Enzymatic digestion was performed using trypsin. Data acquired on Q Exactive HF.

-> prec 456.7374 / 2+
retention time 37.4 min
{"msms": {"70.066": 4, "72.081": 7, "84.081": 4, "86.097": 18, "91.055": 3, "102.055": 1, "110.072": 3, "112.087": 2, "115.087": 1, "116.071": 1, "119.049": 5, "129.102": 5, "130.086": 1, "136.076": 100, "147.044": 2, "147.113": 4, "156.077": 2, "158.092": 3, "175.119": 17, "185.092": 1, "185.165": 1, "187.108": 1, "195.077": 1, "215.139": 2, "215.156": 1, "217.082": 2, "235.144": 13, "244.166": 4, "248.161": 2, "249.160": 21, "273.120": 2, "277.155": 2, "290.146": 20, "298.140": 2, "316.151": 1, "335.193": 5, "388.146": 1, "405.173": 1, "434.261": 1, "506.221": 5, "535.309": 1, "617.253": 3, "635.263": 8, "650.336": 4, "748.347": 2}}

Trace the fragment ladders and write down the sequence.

The precursor at m/z 456.7374 with charge 2+ has a neutral mass of 911.460 Da.

From a start of water plus a proton (19.018), the y ions read from the C-terminal end:
y1 147.113: +128.095 = K
y2 248.161: +101.048 = T
y3 335.193: +87.032 = S
y4 434.261: +99.068 = V
y5 535.309: +101.048 = T
y6 650.336: +115.027 = D
Final y -> MH+: 262.13 = a gap (could be V + Y, in either order)

Result: [262.13 Da]DTVSTK, incomplete where a mass is shown.

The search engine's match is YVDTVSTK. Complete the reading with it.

YV accounts for the 262.13 gap (calc. 262.132).
Calculated mass 911.460 Da; observed 911.460 Da.

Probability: 99%
What each peak is: 147.113 is y1, 248.161 is y2, 335.193 is y3, 434.261 is y4, 535.309 is y5, 650.336 is y6, 129.102 is y1-H2O, 130.086 is y1-NH3, 748.347 is b7-H2O, 235.144 is a2, 187.108 is int. VS, 217.082 is int. DT, 298.140 is int. VDT-H2O, 316.151 is int. VDT, 72.081 is imm. V, 84.081 is imm. K-NH3, 136.076 is imm. Y